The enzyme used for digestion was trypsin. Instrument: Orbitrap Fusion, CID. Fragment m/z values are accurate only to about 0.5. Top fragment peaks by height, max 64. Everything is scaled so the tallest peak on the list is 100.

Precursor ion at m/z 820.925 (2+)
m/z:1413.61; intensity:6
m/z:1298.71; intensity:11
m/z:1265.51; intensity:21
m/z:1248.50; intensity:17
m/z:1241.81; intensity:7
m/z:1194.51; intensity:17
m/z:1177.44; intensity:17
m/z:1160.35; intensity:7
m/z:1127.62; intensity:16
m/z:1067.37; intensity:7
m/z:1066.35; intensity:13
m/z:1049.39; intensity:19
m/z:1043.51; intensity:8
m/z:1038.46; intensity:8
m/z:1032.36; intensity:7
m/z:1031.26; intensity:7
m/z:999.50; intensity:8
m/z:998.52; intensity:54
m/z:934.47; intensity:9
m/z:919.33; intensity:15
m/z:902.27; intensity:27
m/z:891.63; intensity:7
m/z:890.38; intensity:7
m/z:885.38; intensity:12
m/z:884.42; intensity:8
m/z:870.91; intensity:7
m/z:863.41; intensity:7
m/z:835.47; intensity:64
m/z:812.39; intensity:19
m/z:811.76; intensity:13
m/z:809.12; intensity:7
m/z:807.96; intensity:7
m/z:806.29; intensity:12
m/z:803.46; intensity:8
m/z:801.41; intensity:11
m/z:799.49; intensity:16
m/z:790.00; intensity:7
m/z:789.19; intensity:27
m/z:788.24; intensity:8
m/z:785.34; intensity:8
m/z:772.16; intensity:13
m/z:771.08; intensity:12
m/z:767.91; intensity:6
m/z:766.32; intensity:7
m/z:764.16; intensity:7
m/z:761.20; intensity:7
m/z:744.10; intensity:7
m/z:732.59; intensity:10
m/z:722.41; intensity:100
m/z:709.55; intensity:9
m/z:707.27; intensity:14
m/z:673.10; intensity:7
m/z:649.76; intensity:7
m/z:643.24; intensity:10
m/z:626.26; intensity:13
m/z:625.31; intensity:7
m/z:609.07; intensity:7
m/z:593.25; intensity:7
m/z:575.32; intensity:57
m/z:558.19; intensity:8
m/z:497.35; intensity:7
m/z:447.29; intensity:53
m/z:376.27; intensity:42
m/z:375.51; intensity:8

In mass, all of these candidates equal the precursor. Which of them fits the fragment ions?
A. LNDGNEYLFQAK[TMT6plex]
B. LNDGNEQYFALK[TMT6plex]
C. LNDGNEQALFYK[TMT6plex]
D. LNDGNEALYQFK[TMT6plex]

Option A, LNDGNEYLFQAK[TMT6plex]. For the b and y ions, the match counts are 19 for A, 14 for B, 14 for C and 11 for D.

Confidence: high
Labelled peaks: 376.27 -> y1 +K[TMT6plex]; 447.29 -> y2 +A; 575.32 -> y3 +Q; 722.41 -> y4 +F; 835.47 -> y5 +L; 998.52 -> y6 +Y; 1127.62 -> y7 +E; 1298.71 -> y9 +GN; 649.76 -> y9(2+); 1413.61 -> y10 +D; 707.27 -> y10(2+); 643.24 -> b6; 806.29 -> b7 +Y; 919.33 -> b8 +L; 1066.35 -> b9 +F; 1194.51 -> b10 +Q; 1265.51 -> b11 +A; 625.31 -> b6-H2O; 626.26 -> b6-NH3; 788.24 -> b7-H2O; 789.19 -> b7-NH3; 902.27 -> b8-NH3; 1049.39 -> b9-NH3; 1177.44 -> b10-NH3; 1248.50 -> b11-NH3; 1038.46 -> a9; 811.76 -> p-H2O(2+); 790.00 -> b7-NH3 iso1; 999.50 -> y6 iso1; 1067.37 -> b9 iso1